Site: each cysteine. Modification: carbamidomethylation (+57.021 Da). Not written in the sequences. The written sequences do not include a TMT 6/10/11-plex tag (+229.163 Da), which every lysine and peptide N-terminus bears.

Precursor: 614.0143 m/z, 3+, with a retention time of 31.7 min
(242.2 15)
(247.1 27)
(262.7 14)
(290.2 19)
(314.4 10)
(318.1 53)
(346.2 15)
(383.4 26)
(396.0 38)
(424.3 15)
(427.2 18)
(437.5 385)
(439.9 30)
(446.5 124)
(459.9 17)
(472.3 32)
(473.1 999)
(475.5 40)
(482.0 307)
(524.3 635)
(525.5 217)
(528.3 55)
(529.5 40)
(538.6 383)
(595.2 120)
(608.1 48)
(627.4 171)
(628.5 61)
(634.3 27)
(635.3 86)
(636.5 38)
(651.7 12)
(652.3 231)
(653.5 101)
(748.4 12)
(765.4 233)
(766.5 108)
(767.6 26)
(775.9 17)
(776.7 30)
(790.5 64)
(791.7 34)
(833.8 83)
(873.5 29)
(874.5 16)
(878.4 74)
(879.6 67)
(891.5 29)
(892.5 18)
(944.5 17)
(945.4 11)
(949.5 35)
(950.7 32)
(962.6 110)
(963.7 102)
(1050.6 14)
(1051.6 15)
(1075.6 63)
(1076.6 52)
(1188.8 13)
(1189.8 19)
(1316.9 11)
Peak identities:
290.2 → y2
383.4 → y6^2
427.2 → y3
439.9 → y7^2
446.5 → b6^2
473.1 → b7-H2O^2
475.5 → y8^2
482.0 → b7^2
524.3 → y4
528.3 → b3
538.6 → b8^2
595.2 → b9^2
608.1 → p-H2O^3
627.4 → b4
628.5 → b4 13C
634.3 → y5-H2O
635.3 → y5-NH3
652.3 → y5
653.5 → y5 13C
765.4 → y6
766.5 → y6 13C
790.5 → b5
833.8 → b13^2
873.5 → b6-H2O
874.5 → b6-H2O 13C
878.4 → y7
891.5 → b6
892.5 → b6 13C
949.5 → y8
962.6 → b7
1050.6 → y9
1075.6 → b8
1076.6 → b8 13C
1188.8 → b9
Peptide call: NLAVYTALLQPHDR
Est. probability: 99%
PTMs: only the fixed ones; Theoretical neutral mass: 1839.0206 Da; Precursor error: +0.3 ppm; Cleavages seen: 11 of 13; Protein match: Serine hydroxymethyltransferase, mitochondrial (SHMT2, P34897); Specificity: one end was not made by the enzyme; Order not fixed by the main ion series: N1-A3

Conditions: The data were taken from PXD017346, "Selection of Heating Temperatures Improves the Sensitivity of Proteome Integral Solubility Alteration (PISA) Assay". Derived from Homo sapiens. Sample conditions: material: cell line lysate. For digestion, trypsin was used. Mass spectrometer Orbitrap Fusion, fragmentation CID. Fragment masses are of low resolution, good to about 0.5 m/z.